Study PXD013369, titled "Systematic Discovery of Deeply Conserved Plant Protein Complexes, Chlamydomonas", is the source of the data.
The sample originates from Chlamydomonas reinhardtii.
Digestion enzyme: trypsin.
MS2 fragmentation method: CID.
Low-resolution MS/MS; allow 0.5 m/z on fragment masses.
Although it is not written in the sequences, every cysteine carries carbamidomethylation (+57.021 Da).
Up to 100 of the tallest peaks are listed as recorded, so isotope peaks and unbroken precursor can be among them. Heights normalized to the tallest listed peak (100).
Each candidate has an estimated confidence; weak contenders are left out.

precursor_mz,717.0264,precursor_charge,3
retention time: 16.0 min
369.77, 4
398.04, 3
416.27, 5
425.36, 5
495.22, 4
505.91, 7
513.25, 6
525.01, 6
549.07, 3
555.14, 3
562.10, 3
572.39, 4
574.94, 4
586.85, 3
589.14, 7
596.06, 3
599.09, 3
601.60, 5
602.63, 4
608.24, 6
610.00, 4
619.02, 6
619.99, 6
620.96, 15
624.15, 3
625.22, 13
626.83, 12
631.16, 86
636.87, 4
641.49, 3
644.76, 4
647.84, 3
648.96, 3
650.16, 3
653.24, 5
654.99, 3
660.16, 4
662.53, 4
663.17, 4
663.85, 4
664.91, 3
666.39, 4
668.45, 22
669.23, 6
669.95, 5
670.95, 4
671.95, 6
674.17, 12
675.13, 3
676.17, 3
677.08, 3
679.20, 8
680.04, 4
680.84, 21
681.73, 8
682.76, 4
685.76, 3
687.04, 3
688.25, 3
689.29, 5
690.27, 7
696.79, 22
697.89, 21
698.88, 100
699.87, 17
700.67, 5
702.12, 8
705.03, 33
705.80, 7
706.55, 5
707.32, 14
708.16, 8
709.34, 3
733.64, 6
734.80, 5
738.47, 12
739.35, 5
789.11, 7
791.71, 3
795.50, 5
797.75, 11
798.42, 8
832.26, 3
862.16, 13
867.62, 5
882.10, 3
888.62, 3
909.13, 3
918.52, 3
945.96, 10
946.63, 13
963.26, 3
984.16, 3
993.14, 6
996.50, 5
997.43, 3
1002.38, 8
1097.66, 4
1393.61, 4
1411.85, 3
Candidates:
#1 EEPAKEEPAATEEPKPTPAK [secure]
Calculated mass: 2148.0586 Da; Precursor mass error: -0.6 ppm; Explained intensity: 24%; Protein match: SAP domain-containing protein (CHLRE_03g204950v5, A0A2K3DZ41); Protein positions: 186-205; Protein's organism: Chlamydomonas reinhardtii; Order taken from the database: P3-A4, E6-A10, T17-K20
Peak annotations: 416.27 y4, 513.25 y5, 641.49 y6, 738.47 y7, 996.50 y9, 1097.66 y10, 797.75 y15++, 862.16 y16++, 945.96 y18++, 631.16 y18+++, 674.17 y19+++, 555.14 b5, 625.22 y18-H2O+++, 739.35 y7 iso1, 997.43 y9 iso1